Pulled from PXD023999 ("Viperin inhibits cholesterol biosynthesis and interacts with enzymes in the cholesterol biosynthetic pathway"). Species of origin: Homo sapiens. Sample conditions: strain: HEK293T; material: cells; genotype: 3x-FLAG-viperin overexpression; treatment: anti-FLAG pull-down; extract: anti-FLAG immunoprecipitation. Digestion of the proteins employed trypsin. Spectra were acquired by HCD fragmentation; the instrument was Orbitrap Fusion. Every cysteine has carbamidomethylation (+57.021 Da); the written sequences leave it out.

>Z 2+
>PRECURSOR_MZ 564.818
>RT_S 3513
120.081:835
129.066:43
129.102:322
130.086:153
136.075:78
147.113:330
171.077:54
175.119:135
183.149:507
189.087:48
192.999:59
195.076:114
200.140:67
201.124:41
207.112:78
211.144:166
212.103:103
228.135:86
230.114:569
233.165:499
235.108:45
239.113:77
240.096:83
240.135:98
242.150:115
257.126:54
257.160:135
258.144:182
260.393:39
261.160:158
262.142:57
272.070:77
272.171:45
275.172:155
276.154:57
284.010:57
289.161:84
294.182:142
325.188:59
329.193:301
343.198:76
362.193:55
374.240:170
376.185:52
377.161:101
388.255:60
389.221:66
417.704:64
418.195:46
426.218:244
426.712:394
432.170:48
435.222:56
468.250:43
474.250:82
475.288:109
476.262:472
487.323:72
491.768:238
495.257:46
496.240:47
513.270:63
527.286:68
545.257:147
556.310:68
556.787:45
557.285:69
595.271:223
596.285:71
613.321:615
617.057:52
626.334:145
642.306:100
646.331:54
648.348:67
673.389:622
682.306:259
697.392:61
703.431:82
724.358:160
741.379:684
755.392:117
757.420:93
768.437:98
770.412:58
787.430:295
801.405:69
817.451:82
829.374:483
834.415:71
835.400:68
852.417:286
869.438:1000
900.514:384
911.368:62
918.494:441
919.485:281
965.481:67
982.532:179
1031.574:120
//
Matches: {"PLTDSQIVQK": 0.99}
Modified residues: none; Formula: C49H85N13O17; Calculated monoisotopic mass: 1127.6186 Da; Explained intensity: 22%; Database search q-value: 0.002; Protein match: Apoptotic chromatin condensation inducer in the nucleus (ACIN1, Q9UKV3); Residues: 1228-1237; Taxon: Homo sapiens; Observed mass: 1127.621 Da; Cleavage: one end was not made by the enzyme
Fragment ions: 147.113 (y1), 275.172 (y2), 374.240 (y3), 487.323 (y4), 817.451 (y7), 918.494 (y8), 1031.574 (y9), 211.144 (b2), 642.306 (b6), 755.392 (b7), 982.532 (b9), 129.102 (y1-H2O), 130.086 (y1-NH3), 257.160 (y2-H2O), 258.144 (y2-NH3), 343.198 (y6-NH3^2+), 294.182 (b3-H2O), 496.240 (b5-H2O), 965.481 (b9-NH3), 183.149 (a2), 556.310 (parent-NH3^2+)